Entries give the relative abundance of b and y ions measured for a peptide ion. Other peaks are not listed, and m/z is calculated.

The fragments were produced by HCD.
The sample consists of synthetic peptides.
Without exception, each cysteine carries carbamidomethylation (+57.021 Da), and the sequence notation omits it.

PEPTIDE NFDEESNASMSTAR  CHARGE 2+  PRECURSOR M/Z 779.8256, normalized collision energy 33
175.119 = 180 y1; 246.156 = 60 y2; 262.119 = 500 b2; 347.204 = 90 y3
377.146 = 280 b3; 434.236 = 270 y4; 506.188 = 100 b4; 565.276 = 220 y5
635.231 = 20 b5; 652.308 = 589 y6; 723.345 = 390 y7; 837.388 = 380 y8
924.420 = 999 y9; 1053.463 = 619 y10; 1182.505 = 380 y11; 1297.532 = 709 y12

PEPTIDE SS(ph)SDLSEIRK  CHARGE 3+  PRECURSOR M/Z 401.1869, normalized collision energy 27
147.113 = 260 y1; 208.653 = 110 y3^2; 303.214 = 140 y2; 316.690 = 170 y5^2
373.232 = 450 y6^2; 416.298 = 380 y3; 430.745 = 320 y7^2; 457.097 = 30 b4
474.261 = 180 y8^2; 545.341 = 430 y4; 632.373 = 999 y5; 745.457 = 210 y6
860.484 = 70 y7

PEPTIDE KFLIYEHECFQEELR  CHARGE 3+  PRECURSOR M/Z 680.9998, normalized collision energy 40
175.119 = 999 y1; 276.171 = 86 b2; 288.203 = 500 y2; 389.255 = 52 b3
417.246 = 138 y3; 466.255 = 34 b7^2; 546.288 = 138 y4; 624.277 = 224 y9^2
674.347 = 172 y5; 770.330 = 52 y11^2; 821.415 = 207 y6; 981.446 = 413 y7
1110.488 = 344 y8; 1247.547 = 172 y9; 1376.590 = 69 y10

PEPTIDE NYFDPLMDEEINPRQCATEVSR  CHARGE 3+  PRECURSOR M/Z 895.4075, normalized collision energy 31
175.119 = 50 y1; 278.114 = 200 b2; 361.219 = 30 y3; 425.182 = 120 b3
540.209 = 20 b4; 591.310 = 10 y5; 602.299 = 80 y10^2; 659.320 = 40 y11^2
715.862 = 30 y12^2; 750.346 = 10 b6; 780.383 = 40 y13^2; 844.905 = 160 y14^2
902.418 = 200 y15^2; 950.436 = 20 y8; 967.938 = 230 y16^2; 1024.480 = 100 y17^2
1073.007 = 999 y18^2; 1130.520 = 250 y19^2; 1203.590 = 20 y10; 1204.054 = 300 y20^2